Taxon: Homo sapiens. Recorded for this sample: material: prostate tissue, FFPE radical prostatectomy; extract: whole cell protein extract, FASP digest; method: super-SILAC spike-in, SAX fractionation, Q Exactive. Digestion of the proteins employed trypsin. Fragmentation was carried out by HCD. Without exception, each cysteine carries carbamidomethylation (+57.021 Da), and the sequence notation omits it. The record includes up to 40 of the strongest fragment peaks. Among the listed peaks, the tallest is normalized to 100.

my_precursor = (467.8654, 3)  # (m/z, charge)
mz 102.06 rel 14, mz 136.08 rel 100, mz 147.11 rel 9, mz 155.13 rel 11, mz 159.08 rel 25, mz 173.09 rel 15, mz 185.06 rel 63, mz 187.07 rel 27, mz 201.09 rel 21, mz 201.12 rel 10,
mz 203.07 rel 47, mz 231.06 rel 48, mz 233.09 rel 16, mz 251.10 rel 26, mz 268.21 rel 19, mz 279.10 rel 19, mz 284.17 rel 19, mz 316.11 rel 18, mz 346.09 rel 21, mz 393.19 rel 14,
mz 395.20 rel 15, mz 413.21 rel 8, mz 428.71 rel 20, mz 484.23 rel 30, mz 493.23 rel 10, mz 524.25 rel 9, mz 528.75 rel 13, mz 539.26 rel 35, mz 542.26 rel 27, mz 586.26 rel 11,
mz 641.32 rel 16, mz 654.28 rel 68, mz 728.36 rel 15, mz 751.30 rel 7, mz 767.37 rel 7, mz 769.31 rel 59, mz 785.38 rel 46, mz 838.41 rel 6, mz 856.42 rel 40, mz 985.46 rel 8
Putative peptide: DDDAEAGSVEEHK (0.99)
Mods: none
Chemical formula: C55H84N16O27
Theoretical neutral mass: 1400.5692 Da
Precursor error: +3.7 ppm
Matched intensity: 56%
Backbone bonds with an ion: 11 of 12
Assigned peaks: 102.06 (Imm-E), 147.11 (y(1)+), 159.08 (internal DA-CO), 173.09 (internal AE-CO), 187.07 (internal DA), 201.09 (internal AE), 203.07 (a(2)+), 231.06 (b(2)+), 284.17 (y(2)+), 316.11 (internal DAE), 346.09 (b(3)+), 393.19 (y(7)++), 395.20 (y(3)-H2O+), 413.21 (y(3)+), 428.71 (y(8)++), 484.23 (y(9)-H2O++), 493.23 (y(9)++), 524.25 (y(4)-H2O+), 528.75 (y(10)++), 542.26 (y(4)+), 586.26 (y(11)++), 641.32 (y(5)+), 728.36 (y(6)+), 767.37 (y(7)-H2O+), 785.38 (y(7)+), 838.41 (y(8)-H2O+), 856.42 (y(8)+), 985.46 (y(9)+)